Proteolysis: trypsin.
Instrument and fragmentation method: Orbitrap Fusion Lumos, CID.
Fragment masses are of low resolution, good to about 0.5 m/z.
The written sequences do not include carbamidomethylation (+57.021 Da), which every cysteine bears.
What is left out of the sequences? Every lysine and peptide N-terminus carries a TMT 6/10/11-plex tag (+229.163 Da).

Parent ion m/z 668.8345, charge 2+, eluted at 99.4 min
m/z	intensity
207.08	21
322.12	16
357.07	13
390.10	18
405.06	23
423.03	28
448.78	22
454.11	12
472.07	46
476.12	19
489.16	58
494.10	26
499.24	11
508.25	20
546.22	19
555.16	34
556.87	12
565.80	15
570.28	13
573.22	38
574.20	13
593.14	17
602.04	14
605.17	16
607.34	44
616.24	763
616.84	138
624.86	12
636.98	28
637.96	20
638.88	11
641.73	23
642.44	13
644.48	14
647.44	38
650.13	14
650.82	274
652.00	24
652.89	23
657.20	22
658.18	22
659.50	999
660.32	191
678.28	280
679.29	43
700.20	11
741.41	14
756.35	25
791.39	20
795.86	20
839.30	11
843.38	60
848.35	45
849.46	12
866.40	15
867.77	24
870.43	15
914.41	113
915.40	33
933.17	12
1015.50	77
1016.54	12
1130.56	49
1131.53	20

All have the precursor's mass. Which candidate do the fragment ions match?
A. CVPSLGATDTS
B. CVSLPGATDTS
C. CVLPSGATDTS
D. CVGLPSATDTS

Candidate D.

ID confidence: confident, 99%
Annotated peaks: 207.08: y2; 405.06: y4-H2O; 423.03: y4; 489.16: b2; 494.10: y5; 678.28: y7; 679.29: y7 13C; 756.35: b5; 843.38: b6; 848.35: y9; 849.46: y9 13C; 914.41: b7; 915.40: b7 13C; 1015.50: b8; 1016.54: b8 13C; 1130.56: b9; 1131.53: b9 13C